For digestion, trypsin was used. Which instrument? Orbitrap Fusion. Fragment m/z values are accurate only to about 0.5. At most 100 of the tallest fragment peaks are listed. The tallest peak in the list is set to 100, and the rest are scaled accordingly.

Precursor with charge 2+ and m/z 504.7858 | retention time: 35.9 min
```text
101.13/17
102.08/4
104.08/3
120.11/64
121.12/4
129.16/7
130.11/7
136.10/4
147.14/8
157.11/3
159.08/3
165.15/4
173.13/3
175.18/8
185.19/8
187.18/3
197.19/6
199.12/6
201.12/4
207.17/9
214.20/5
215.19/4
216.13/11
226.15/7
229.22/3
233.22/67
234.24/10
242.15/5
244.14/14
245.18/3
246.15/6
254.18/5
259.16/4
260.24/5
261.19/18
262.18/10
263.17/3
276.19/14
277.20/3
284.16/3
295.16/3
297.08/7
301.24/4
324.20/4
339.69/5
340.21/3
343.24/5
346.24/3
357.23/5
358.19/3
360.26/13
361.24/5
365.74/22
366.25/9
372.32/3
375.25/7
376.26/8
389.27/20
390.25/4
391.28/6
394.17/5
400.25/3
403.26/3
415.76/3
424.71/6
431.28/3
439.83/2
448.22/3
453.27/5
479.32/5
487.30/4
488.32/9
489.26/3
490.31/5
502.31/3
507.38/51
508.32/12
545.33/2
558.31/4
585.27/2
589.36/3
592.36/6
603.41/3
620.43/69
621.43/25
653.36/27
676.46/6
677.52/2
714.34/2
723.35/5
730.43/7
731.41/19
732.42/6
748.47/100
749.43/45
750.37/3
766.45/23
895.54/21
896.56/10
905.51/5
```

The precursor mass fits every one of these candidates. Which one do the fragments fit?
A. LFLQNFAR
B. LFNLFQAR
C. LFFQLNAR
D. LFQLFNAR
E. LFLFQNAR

D (LFQLFNAR).

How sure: 0.99
Matched peaks:
y1 +R: 175.18
y2 +A: 246.15
y3 +N: 360.26
y4 +F: 507.38
y5 +L: 620.43
y6 +Q: 748.47
y7 +F: 895.54
b2 +LF: 261.19
b3 +Q: 389.27
b4 +L: 502.31
y2-NH3: 229.22
y3-NH3: 343.24
y4-NH3: 490.31
y5-NH3: 603.41
y6-NH3: 731.41
b2-NH3: 244.14
b3-NH3: 372.32
a2: 233.22
imm. F: 120.11
b3 M+1: 390.25
y4 M+1: 508.32
y5 M+1: 621.43
y6-NH3 M+1: 732.42
y6 M+1: 749.43
y7 M+1: 896.56